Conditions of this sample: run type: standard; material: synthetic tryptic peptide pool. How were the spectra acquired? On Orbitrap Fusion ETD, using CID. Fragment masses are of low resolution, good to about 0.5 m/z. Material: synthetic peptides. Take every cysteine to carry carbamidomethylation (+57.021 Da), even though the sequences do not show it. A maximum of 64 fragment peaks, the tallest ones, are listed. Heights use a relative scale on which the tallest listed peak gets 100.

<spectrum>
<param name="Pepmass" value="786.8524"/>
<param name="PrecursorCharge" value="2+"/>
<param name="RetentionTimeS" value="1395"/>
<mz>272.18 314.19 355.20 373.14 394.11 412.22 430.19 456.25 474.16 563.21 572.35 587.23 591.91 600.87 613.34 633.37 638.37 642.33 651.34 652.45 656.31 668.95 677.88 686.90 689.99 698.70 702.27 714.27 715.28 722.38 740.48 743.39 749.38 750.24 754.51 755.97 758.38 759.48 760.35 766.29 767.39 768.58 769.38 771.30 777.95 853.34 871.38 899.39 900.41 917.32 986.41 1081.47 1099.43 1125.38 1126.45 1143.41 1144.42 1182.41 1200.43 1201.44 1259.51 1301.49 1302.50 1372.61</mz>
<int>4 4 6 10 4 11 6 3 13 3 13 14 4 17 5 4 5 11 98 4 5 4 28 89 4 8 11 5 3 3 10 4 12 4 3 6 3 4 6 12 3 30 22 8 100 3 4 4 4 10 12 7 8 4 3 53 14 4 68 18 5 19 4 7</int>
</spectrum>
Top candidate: SLATGPEQSDICHTG 0.99
Molecular formula: C63H101N19O26S | Calculated monoisotopic mass: 1571.6886 Da | Precursor mass error: +1.1 ppm | Intensity explained: 84% | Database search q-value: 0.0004 | Cleavage: one end was not made by the enzyme | Residues whose order the peaks leave open: P6-E7, Q8-S9, H13-T14
Annotated peaks: 272.18 -> b3, 314.19 -> y3, 355.20 -> b4-H2O, 373.14 -> b4, 412.22 -> b5-H2O, 430.19 -> b5, 474.16 -> y4, 572.35 -> y10^2+, 587.23 -> y5, 600.87 -> y11^2+, 638.37 -> b7-H2O, 642.33 -> y12-H2O^2+, 651.34 -> y12^2+, 656.31 -> b7, 677.88 -> y13-H2O^2+, 686.90 -> y13^2+, 702.27 -> y6, 740.48 -> b14-H2O^2+, 743.39 -> y14^2+, 749.38 -> b14^2+, 766.29 -> b8-H2O, 771.30 -> y7-H2O, 777.95 -> precursor-H2O^2+, 853.34 -> b9-H2O, 871.38 -> b9, 899.39 -> y8-H2O, 917.32 -> y8, 986.41 -> b10, 1081.47 -> b11-H2O, 1099.43 -> b11, 1125.38 -> y10-H2O, 1143.41 -> y10, 1144.42 -> y10 isotope, 1182.41 -> y11-H2O, 1200.43 -> y11, 1201.44 -> y11 isotope, 1259.51 -> b12, 1301.49 -> y12, 1302.50 -> y12 isotope, 1372.61 -> y13